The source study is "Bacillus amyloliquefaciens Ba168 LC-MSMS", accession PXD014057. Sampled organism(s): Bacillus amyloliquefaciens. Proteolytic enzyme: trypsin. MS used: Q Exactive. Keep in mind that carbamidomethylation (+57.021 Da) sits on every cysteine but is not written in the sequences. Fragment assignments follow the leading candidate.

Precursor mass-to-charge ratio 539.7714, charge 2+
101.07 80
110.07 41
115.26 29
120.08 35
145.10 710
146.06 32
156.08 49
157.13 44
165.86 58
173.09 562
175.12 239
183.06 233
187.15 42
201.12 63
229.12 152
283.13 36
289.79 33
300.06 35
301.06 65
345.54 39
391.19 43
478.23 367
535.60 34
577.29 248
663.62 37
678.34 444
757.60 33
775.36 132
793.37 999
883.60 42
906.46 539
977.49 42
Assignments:
175.12  y1
391.19  y3
478.23  y4
577.29  y5
678.34  y6
793.37  y7
906.46  y8
977.49  y9
173.09  b2
775.36  y7-H2O
145.10  a2
201.12  internal TV
229.12  internal ID
Candidates:
* TAIDTVSSER, 99%
PTMs: none
Calculated mass: 1077.5302 Da
Precursor error: -1.8 ppm
Measured neutral mass: 1077.528 Da
Residues whose order the peaks leave open: S8-E9